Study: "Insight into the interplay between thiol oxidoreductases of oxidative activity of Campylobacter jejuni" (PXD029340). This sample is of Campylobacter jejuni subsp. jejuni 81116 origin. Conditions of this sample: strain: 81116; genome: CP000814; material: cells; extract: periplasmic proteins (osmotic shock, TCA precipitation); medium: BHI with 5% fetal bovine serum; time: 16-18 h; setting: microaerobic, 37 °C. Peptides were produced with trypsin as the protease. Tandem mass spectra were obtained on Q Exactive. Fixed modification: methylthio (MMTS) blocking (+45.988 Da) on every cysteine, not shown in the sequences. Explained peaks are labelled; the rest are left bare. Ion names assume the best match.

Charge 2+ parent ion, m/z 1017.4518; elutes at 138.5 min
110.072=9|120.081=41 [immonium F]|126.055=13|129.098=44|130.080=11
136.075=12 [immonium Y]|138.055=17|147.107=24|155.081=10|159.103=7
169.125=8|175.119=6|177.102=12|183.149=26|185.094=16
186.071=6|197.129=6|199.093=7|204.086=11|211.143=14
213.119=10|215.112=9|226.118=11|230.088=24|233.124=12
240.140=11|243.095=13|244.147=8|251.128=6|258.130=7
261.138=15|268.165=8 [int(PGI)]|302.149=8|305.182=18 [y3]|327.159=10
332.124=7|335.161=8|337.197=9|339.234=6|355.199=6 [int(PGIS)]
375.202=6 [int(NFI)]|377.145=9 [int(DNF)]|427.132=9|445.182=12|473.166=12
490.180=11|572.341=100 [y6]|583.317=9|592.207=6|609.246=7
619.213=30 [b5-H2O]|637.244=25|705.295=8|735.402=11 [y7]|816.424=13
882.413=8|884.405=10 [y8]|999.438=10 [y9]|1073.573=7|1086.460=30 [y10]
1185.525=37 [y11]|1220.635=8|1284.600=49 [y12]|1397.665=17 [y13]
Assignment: EMDNFIVVSDCYPGISAK, probability 0.99
Modified residues: only the fixed ones; Monoisotopic mass: 2032.8944 Da; Bonds covered: 9 of 17; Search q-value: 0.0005; Protein match: Periplasmic nitrate reductase (napA, A8FLJ3); Residues: 544-561; Protein's organism: Campylobacter jejuni